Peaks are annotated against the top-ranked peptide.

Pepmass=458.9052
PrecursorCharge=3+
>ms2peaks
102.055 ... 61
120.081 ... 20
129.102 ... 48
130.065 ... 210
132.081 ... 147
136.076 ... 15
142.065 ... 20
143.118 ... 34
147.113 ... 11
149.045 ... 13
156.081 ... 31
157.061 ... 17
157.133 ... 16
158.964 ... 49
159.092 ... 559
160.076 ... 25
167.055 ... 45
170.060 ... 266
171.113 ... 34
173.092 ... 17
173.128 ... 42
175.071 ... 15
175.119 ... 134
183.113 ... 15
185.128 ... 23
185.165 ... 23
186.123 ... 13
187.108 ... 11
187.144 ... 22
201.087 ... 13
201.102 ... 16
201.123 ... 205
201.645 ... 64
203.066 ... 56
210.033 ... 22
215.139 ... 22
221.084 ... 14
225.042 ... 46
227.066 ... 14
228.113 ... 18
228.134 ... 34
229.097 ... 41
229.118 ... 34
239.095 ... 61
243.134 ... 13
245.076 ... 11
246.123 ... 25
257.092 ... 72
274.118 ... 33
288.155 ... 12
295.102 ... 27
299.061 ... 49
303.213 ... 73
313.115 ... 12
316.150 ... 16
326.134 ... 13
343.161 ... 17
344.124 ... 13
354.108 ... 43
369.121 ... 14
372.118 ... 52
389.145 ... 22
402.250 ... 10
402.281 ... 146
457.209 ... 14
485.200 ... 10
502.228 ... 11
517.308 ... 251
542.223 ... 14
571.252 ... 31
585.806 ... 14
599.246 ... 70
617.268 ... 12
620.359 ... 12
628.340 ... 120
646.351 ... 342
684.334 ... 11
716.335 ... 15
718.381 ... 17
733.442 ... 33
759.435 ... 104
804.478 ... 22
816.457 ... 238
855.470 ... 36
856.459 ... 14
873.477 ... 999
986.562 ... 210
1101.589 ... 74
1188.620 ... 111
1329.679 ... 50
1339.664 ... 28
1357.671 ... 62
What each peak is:
175.119  y1 +R
303.213  y2 +K
402.281  y3 +V
201.645  y3^2+
517.308  y4 +D
646.351  y5 +E
759.435  y6 +L
816.457  y7 +G
873.477  y8 +G
986.562  y9 +I
1101.589  y10 +D
1188.620  y11 +S
274.118  b2 +WS
389.145  b3 +D
502.228  b4 +I
628.340  y5-H2O
855.470  y8-H2O
585.806  y11-H2O^2+
246.123  a2
143.118  IG-CO internal
171.113  IG internal
175.071  SD-CO internal
201.123  DI-CO internal
203.066  SD internal
215.139  LE-CO internal
227.066  ED-H2O internal
228.134  IGG internal
229.118  DI internal
243.134  LE internal
245.076  ED internal
316.150  SDI internal
343.161  DIGG internal
102.055  imm E
159.092  imm W
Best hit: WSDIGGLEDVKR
Chance of being right: 0.99
Modified residues: none
Chemical formula: C60H95N17O20
Theoretical neutral mass: 1373.6939 Da
Mass error: -0.1 ppm
From protein: Cell division cycle protein 48 homolog AF_1297 (NCAV_1715, A0A2K5ATA1)
Precursor neutral mass: 1373.694 Da
Stretches of unproven order: none

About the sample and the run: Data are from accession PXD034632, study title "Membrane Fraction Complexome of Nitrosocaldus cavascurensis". Sampled organism(s): Candidatus Nitrosocaldus cavascurensis. Conditions of this sample: material: cell membrane fraction; medium: freshwater medium with 1 mM ammonium chloride and 1 mM pyruvate; setting: bioreactor batch culture at 68 °C, pH 7.0; extract: n-dodecyl-beta-D-maltoside solubilized membrane proteins, blue-native PAGE gel bands. Protease used: trypsin. Instrument of acquisition: Q Exactive HF. Note that fragments of known charge are reported as if singly charged.